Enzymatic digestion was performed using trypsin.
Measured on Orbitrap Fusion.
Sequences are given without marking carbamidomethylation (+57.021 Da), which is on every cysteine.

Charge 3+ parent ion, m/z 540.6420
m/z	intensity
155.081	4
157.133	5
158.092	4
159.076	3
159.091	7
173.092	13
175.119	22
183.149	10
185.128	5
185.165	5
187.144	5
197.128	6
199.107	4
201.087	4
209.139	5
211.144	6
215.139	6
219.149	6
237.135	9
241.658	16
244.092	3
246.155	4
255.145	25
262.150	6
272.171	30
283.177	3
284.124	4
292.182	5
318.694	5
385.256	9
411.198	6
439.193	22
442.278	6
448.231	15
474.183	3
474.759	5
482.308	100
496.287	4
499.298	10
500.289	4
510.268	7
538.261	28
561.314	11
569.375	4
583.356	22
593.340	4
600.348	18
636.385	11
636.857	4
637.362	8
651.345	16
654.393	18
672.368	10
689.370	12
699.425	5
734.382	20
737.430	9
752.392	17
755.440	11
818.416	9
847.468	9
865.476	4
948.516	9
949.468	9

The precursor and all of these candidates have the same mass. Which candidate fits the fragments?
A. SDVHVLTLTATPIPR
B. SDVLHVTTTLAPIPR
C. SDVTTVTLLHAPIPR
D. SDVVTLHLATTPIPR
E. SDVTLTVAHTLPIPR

Candidate A, SDVHVLTLTATPIPR. Matched b and y ions: 14 for A, 7 for B, 5 for C, 10 for D and 5 for E.

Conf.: secure
Matched peaks:
* 175.119 = y1
* 272.171 = y2
* 385.256 = y3
* 482.308 = y4
* 241.658 = y4²⁺
* 583.356 = y5
* 292.182 = y5²⁺
* 654.393 = y6
* 755.440 = y7
* 439.193 = b4
* 538.261 = b5
* 651.345 = b6
* 752.392 = b7
* 865.476 = b8
* 158.092 = y1-NH3
* 255.145 = y2-NH3
* 283.177 = y5-H2O²⁺
* 636.385 = y6-H2O
* 637.362 = y6-NH3
* 318.694 = y6-H2O²⁺
* 737.430 = y7-H2O
* 284.124 = b3-H2O
* 734.382 = b7-H2O
* 847.468 = b8-H2O
* 948.516 = b9-H2O
* 474.759 = b9-H2O²⁺
* 411.198 = a4
* 510.268 = a5
* 155.081 = internal TA-H2O
* 173.092 = internal TA
* 183.149 = internal PI-CO
* 187.144 = internal LT-CO
* 197.128 = internal LT-H2O
* 199.107 = internal TP
* 209.139 = internal VH-CO
* 211.144 = internal PI
* 215.139 = internal LT
* 237.135 = internal VH